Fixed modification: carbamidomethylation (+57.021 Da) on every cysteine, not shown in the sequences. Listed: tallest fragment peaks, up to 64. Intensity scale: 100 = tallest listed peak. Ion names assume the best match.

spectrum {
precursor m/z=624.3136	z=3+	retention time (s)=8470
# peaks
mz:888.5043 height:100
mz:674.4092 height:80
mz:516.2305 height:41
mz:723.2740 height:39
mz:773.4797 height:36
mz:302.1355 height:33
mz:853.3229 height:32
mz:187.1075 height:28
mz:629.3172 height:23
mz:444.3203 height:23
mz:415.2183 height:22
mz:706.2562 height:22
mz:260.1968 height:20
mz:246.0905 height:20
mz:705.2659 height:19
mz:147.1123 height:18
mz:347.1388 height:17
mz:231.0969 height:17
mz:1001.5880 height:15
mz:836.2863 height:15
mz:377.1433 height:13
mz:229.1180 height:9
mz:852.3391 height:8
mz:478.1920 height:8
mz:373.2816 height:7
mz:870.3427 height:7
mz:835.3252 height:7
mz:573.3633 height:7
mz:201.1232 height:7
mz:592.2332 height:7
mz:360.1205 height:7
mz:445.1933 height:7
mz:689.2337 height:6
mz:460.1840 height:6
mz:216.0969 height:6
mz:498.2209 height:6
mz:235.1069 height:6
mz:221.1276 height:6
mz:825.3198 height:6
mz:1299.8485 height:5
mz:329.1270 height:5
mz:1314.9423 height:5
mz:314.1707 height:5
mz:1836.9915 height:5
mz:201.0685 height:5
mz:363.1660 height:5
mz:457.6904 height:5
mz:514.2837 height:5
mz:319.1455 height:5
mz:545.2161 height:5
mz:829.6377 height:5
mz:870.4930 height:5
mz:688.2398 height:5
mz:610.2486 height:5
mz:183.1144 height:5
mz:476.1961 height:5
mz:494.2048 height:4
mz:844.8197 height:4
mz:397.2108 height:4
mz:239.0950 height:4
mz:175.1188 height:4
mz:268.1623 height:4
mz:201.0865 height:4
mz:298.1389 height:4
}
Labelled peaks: 888.5043: y8, 674.4092: y6, 723.2740: b6, 773.4797: y7, 302.1355: internal TEA, 853.3229: b7-17, 444.3203: y4, 415.2183: internal TEAL, 706.2562: b6-17, 260.1968: y2, 246.0905: b2, 705.2659: b6-18, 147.1123: y1, 347.1388: b3, 231.0969: internal TE, 1001.5880: y9, 377.1433: internal FND, 229.1180: internal ID, 852.3391: b7-18, 478.1920: internal TFND, 373.2816: y3, 870.3427: b7, 573.3633: y5, 201.1232: internal VT, 445.1933: internal DVTE, 216.0969: internal NT, 329.1270: b3-18, 314.1707: internal EAL, 363.1660: internal NTF, 319.1455: a3, 870.4930: y8-18, 183.1144: internal VT-18, 476.1961: b4-18, 494.2048: b4, 201.0865: internal EA
Top candidate: MNTFNDFIDVTEALIK
Confidence: very strong, 99%
Modified residues: none | Formula: C84H131N19O27S | Theoretical neutral mass: 1869.9183 Da | Precursor mass error: +0.4 ppm | Matched intensity: 73% | Bonds covered: 13 of 15 | Protein: Oligopeptidase B (B9G79_03490, A0A1Z3N5E9) | Position in protein: 519-534 | Precursor neutral mass: 1869.919 Da | Order not fixed by the main ion series: M1-N2, N5-D6

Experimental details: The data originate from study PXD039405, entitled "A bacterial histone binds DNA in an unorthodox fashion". The study tests whether the histone-fold protein Bd0055 is an abundant chromatin component in the predatory bacterium Bdellovibrio bacteriovorus. Label-free proteomics was done on whole cell extracts of attack-phase cells and on sucrose-gradient fractions (soluble top fraction versus nucleoid fraction) to measure protein abundance and nucleoid enrichment. This deposit holds whole cell extract runs and top-fraction runs, each in duplicate. Conditions of this sample: organism: Bdellovibrio bacteriovorus; material: cells; extract: whole cell extract; method: Q Exactive, HCD, 120 min gradient. Enzyme used for proteolysis: trypsin. Acquired with HCD fragmentation.